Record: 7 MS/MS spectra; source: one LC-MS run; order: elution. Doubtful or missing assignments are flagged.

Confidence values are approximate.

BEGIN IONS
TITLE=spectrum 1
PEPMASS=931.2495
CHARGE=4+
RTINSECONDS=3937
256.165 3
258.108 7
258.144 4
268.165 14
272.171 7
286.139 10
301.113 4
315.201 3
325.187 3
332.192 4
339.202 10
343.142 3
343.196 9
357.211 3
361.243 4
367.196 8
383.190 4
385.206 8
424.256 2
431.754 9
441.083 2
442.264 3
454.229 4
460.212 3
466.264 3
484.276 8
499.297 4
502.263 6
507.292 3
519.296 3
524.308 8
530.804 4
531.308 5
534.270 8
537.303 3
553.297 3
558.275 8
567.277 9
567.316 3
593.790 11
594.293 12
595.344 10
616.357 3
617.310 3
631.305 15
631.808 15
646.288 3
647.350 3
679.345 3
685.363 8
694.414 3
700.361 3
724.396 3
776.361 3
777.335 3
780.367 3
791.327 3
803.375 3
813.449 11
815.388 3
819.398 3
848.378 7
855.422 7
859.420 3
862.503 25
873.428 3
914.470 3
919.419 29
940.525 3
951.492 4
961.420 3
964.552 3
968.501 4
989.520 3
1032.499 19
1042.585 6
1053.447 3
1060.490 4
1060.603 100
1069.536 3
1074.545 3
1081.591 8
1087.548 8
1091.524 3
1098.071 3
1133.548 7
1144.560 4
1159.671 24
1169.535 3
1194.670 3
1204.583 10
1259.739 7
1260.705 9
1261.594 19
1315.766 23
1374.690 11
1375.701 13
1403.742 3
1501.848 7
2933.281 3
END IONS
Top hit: KSGDMLEAALTAGIC(+57.02)STGLDVISLGVVPTPAVAYLTK selected as M+3 - 90%
Annotated peaks:
256.165: int. AAL
258.144: int. SLG
268.165: int. PAV
286.139: int. GLD
339.202: int. PAVA
343.196: int. LTAG
357.211: int. AALT
361.243: y3
367.196: int. PTPA
385.206: int. LEAA
431.754: y8²⁺
466.264: int. PTPAV
502.263: int. PAVAY
524.308: y4
530.804: y10²⁺
531.308: y10²⁺+i
537.303: int. PTPAVA
595.344: y5
694.414: y6
862.503: y8
1042.585: y10-H2O
1060.603: y10
1159.671: y11
1315.766: y13

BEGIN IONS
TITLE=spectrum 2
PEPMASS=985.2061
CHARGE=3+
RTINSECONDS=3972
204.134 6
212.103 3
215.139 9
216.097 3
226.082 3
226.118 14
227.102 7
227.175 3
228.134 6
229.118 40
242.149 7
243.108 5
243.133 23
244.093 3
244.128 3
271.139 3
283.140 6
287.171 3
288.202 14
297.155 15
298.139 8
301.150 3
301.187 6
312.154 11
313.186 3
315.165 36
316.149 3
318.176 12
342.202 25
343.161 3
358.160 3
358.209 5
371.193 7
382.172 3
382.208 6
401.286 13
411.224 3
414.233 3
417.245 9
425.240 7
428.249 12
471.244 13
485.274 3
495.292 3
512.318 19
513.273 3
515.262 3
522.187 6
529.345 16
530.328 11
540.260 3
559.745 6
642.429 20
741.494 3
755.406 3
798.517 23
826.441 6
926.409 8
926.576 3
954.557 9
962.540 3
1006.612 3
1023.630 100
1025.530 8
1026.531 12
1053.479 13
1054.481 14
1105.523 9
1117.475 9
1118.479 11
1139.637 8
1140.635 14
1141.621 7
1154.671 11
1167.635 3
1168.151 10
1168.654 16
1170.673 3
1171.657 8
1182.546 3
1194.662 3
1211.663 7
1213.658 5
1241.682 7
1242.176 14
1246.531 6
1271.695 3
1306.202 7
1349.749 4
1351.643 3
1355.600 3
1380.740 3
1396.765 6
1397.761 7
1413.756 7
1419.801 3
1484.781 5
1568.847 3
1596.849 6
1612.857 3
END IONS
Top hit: DILEFGPGSIIELDKLAGEPVDILVNGK selected as M+2 - 90%
Annotated peaks:
204.134: y2
229.118: b2
301.150: y3-NH3
318.176: y3
342.202: b3
417.245: y4
471.244: b4
530.328: y5
954.557: y9
1140.635: y11
1167.635: y23²⁺
1211.663: y12

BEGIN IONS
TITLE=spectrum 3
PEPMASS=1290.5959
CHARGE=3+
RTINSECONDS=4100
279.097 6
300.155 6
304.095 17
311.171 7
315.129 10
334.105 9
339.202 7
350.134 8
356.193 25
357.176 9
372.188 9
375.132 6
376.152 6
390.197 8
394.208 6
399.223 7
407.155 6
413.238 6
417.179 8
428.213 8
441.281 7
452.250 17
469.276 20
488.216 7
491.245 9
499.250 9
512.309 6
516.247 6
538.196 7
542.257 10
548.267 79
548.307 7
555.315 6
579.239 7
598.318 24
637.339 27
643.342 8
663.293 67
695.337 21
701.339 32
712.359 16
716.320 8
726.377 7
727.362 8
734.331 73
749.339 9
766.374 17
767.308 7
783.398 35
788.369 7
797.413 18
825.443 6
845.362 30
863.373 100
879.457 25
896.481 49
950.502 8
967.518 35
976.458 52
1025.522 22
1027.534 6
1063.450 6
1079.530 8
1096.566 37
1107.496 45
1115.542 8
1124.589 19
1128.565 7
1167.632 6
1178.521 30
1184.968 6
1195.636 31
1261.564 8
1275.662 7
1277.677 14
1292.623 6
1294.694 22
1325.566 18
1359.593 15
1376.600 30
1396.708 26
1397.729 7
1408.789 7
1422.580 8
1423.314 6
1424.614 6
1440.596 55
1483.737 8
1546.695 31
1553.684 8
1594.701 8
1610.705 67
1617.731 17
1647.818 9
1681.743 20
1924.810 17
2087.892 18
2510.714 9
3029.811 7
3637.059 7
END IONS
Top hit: AVANINEALAEVVIGMDAYDQAGIDM(+15.99)AMIEADGTENK selected as M+1 - 98%
Annotated peaks:
279.097: int. YD
300.155: int. AEV
304.095: int. GMD
315.129: int. NEA
334.105: int. DM(+15.99)A
350.134: int. DAY
356.193: b4
357.176: int. INE
372.188: y3-H2O
375.132: int. GMDA
376.152: int. IDM(+15.99)
390.197: y3
399.223: int. AEVV
407.155: int. YDQ
413.238: int. LAEV
417.179: int. IGMD
428.213: int. INEA
441.281: a5
452.250: b5-NH3
469.276: b5
491.245: y4
548.267: y5
663.293: y6
695.337: b7-NH3
712.359: b7
716.320: y7-H2O
734.331: y7
766.374: b8-NH3
783.398: b8
845.362: y8-H2O
863.373: y8
879.457: b9-NH3
896.481: b9
950.502: b10-NH3
967.518: b10
976.458: y9
1079.530: b11-NH3
1096.566: b11
1107.496: y10
1167.632: a12
1178.521: y11
1195.636: b12
1261.564: y12-CH4SO
1277.677: b13-NH3
1294.694: b13
1325.566: y12
1376.600: y13-CH4SO
1422.580: y13-H2O
1440.596: y13
1546.695: y15-CH4SO
1553.684: y14
1610.705: y15
1617.731: y16-CH4SO
1681.743: y16
1924.810: y18
2087.892: y19

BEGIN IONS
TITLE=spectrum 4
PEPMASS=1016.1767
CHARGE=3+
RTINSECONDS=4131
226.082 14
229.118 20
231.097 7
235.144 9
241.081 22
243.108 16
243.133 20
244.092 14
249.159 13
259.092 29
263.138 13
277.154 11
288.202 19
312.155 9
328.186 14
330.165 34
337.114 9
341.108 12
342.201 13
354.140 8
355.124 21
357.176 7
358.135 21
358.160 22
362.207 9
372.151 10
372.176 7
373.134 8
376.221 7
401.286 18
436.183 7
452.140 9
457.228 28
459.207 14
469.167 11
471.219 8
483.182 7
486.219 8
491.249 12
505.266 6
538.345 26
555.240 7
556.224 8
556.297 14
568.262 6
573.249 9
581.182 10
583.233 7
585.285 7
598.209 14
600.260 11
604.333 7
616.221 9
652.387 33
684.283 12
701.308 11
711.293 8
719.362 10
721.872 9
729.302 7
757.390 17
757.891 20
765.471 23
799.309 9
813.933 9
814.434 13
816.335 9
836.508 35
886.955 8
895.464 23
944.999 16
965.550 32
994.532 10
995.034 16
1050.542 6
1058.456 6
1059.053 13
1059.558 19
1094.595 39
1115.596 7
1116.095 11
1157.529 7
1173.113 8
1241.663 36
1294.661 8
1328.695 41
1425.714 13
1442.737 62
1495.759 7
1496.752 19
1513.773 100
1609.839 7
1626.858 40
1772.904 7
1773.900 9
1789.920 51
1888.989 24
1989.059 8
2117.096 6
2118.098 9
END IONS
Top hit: SLEENQDIEVVYIANSFEEALNHLIR selected as M+1 - 99%
Annotated peaks:
226.082: int. EN-H2O
229.118: int. DI
231.097: int. EE-CO
235.144: int. VY-CO
241.081: int. EE-H2O
243.108: int. NQ
243.133: int. LE
244.092: int. EN
249.159: int. YI-CO
259.092: int. EE
263.138: int. VY
277.154: int. YI
288.202: y2
312.155: b3-H2O
328.186: int. EVV
330.165: b3
342.201: int. IEV
354.140: int. ENQ-H2O
355.124: int. EEN-H2O
357.176: int. QDI
358.135: int. NQD
358.160: int. DIE
362.207: int. VVY
372.151: int. ENQ
372.176: int. LEE
373.134: int. EEN
376.221: int. VYI
401.286: y3
457.228: int. DIEV
459.207: b4
471.219: int. NQDI
486.219: int. LEEN
491.249: int. EVVY
538.345: y4
555.240: b5-H2O
556.224: b5-NH3
573.249: b5
652.387: y5
684.283: b6-NH3
701.308: b6
721.872: y12²⁺
757.390: y13²⁺
757.891: y13²⁺+i
765.471: y6
799.309: b7-NH3
813.933: y14²⁺
814.434: y14²⁺+i
816.335: b7
836.508: y7
886.955: y15-NH3²⁺
895.464: y15²⁺
944.999: y16²⁺
965.550: y8
994.532: y17²⁺
995.034: y17²⁺+i
1050.542: y18-NH3²⁺
1058.456: b9
1059.053: y18²⁺
1059.558: y18²⁺+i
1094.595: y9
1115.596: y19²⁺
1116.095: y19²⁺+i
1157.529: b10
1173.113: y20²⁺
1241.663: y10
1328.695: y11
1425.714: y12-NH3
1442.737: y12
1495.759: y13-H2O
1496.752: y13-NH3
1513.773: y13
1609.839: y14-NH3
1626.858: y14
1772.904: y15-NH3
1773.900: y15-NH3+i
1789.920: y15
1888.989: y16
2117.096: y18
2118.098: y18+i

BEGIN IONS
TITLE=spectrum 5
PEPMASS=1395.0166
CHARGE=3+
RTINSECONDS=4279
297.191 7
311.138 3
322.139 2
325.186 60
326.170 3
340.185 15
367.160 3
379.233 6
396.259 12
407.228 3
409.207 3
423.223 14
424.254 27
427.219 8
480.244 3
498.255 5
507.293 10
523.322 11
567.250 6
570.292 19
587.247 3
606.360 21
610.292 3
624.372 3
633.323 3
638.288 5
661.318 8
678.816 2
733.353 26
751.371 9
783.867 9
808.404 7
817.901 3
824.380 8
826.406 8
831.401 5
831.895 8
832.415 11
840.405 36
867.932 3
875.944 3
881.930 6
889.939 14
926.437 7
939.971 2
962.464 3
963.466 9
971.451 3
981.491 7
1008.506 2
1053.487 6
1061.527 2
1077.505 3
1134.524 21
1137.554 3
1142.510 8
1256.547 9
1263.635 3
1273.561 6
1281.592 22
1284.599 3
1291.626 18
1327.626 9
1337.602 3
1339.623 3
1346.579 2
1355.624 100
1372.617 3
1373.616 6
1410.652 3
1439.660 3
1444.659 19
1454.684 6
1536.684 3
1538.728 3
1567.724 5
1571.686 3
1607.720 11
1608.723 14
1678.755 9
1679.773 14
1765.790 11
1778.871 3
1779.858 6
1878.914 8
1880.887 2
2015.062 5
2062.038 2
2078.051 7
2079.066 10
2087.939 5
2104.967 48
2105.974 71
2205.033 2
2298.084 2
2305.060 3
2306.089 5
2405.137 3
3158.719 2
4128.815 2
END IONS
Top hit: AM(+15.99)EGTVLAHTDGGVPNLVVTVPELSAYYFGNMVYFFEK selected as M+1 - 99%
Annotated peaks:
311.138: int. YF
322.139: int. SAY
325.186: int. PNL
326.170: int. VPE
340.185: int. PEL
423.223: y3
424.254: int. VPNL
427.219: int. TVPE
498.255: int. PELSA
523.322: int. PNLVV
570.292: y4
587.247: b6-H2O
624.372: int. PNLVVT
661.318: int. PELSAY
733.353: y5
783.867: b16²⁺
831.401: b17-H2O²⁺
831.895: b17-NH3²⁺
832.415: y6
840.405: b17²⁺
889.939: b18²⁺
926.437: b9
963.466: y7
981.491: b20-NH3²⁺
1077.505: y8
1134.524: y9
1142.510: b11
1256.547: b13
1281.592: y10
1291.626: b14-CH4SO
1327.626: a14
1337.602: b14-H2O
1355.624: b14
1444.659: y11
1607.720: y12
1608.723: y12+i
1678.755: y13
1765.790: y14
1778.871: b18
2078.051: b21
2079.066: b21+i
2087.939: y17-NH3
2104.967: y17
2105.974: y17+i

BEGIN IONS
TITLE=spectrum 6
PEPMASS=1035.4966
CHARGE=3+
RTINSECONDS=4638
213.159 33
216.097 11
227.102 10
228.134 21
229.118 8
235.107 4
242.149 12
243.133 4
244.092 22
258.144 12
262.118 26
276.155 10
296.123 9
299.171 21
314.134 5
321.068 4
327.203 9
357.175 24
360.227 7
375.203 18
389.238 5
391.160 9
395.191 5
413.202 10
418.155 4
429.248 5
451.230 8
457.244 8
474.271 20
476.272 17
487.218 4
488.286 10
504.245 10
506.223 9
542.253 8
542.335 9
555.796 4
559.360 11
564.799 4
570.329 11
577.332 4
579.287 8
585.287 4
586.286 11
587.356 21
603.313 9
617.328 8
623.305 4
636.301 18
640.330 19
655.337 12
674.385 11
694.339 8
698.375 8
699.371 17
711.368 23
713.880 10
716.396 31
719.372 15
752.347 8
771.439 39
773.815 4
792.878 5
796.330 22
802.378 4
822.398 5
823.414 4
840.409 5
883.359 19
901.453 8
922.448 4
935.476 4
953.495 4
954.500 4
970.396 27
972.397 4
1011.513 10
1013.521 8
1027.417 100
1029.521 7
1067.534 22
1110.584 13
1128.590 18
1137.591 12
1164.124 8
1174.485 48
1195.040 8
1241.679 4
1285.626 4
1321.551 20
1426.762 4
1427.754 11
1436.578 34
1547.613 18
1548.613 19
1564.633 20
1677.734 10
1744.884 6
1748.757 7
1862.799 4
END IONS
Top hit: VLFNIEPESVLNALQDFFGSSC(+57.02)C(+57.02)SLEK selected as M+1 - 99%
Annotated peaks:
213.159: b2
216.097: int. QD-CO
227.102: int. EP
228.134: int. NI
242.149: int. LQ
243.133: int. IE
244.092: int. QD
258.144: y2-H2O
262.118: int. FN
276.155: y2
296.123: int. PES-H2O
299.171: int. LNA
314.134: int. PES
321.068: int. C(+57.02)C(+57.02)
327.203: int. VLN
357.175: int. NIE
360.227: b3
375.203: int. LFN
389.238: y3
391.160: int. QDF
413.202: int. PESV
457.244: b4-NH3
474.271: b4
476.272: y4
488.286: int. LFNI
504.245: int. FNIE
559.360: a5
570.329: b5-NH3
587.356: b5
636.301: y5
640.330: int. PESVLN
699.371: b6-NH3
716.396: b6
773.815: y13-H2O²⁺
796.330: y6
883.359: y7
970.396: y8
1011.513: b9-H2O
1027.417: y9
1029.521: b9
1110.584: b10-H2O
1128.590: b10
1174.485: y10
1241.679: b11
1321.551: y11
1426.762: b13
1427.754: b13+i
1436.578: y12
1547.613: y13-NH3
1548.613: y13-NH3+i
1564.633: y13
1677.734: y14
1748.757: y15
1862.799: y16

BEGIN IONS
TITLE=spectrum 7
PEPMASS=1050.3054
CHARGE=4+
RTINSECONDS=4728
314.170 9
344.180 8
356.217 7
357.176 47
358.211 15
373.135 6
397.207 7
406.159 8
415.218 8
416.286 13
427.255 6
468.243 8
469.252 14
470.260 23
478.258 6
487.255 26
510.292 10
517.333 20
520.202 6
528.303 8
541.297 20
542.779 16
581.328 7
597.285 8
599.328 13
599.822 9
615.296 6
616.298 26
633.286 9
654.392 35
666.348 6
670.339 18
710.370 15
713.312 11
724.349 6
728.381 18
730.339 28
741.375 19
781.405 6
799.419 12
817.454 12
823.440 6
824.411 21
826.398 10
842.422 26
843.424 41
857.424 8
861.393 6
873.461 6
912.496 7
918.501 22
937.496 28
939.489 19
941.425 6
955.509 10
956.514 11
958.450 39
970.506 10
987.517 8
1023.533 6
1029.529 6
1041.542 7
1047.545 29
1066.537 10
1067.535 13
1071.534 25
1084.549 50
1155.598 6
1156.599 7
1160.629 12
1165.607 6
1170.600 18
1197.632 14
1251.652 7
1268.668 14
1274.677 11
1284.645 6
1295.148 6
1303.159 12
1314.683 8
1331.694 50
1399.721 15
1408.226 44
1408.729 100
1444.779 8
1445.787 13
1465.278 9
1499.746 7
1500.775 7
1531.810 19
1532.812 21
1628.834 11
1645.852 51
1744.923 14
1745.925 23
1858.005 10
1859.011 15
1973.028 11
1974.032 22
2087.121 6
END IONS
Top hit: NIELAEATLELAIPIFEENIDLVNSLGNIETYHTGLVK selected as M+2 - 80%; NIELAEATLELAIPIFEEN(+0.98)IDLVNSLGNIETYHTGLVK selected as M+1 - 15%
Annotated peaks (top candidate):
314.170: int. ELA
344.180: int. TLE
356.217: int. IEL
357.176: b3
358.211: int. PIF
373.135: int. EEN
406.159: int. FEE
415.218: int. EATL
416.286: y4
427.255: int. IELA
470.260: b4
487.255: int. PIFE
517.333: y5
520.202: int. FEEN
541.297: b5
616.298: int. PIFEE
654.392: y6
666.348: y12²⁺
670.339: b6
724.349: b7-NH3
730.339: int. PIFEEN
741.375: b7
817.454: y7
824.411: b8-H2O
842.422: b8
843.424: b8+i
918.501: y8
937.496: b9-H2O
955.509: b9
956.514: b9+i
1029.529: y9-H2O
1047.545: y9
1066.537: b10-H2O
1067.535: b10-H2O+i
1084.549: b10
1156.599: y21-NH3²⁺
1160.629: y10
1197.632: b11
1251.652: b12-NH3
1268.668: b12
1274.677: y11
1303.159: y23²⁺
1331.694: y12
1399.721: y25-NH3²⁺
1408.226: y25²⁺
1408.729: y25²⁺+i
1444.779: y13
1445.787: y13+i
1531.810: y14
1532.812: y14+i
1628.834: y15-NH3
1645.852: y15
1744.923: y16
1745.925: y16+i
1858.005: y17
1859.011: y17+i
1973.028: y18
1974.032: y18+i

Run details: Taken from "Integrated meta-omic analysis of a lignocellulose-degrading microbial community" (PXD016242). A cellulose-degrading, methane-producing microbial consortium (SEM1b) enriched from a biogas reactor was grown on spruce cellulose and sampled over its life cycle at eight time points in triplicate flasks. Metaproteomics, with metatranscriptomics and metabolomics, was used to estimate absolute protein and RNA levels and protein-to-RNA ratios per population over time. Recorded for this sample: organism: SEM1b microbial consortium (Ruminiclostridium thermocellum, Coprothermobacter proteolyticus, Methanothermobacter thermautotrophicus and others); material: cells from culture; medium: spruce cellulose medium; time: 18 h. Peptides were produced with trypsin as the protease. MS/MS on Q Exactive, fragmentation by HCD.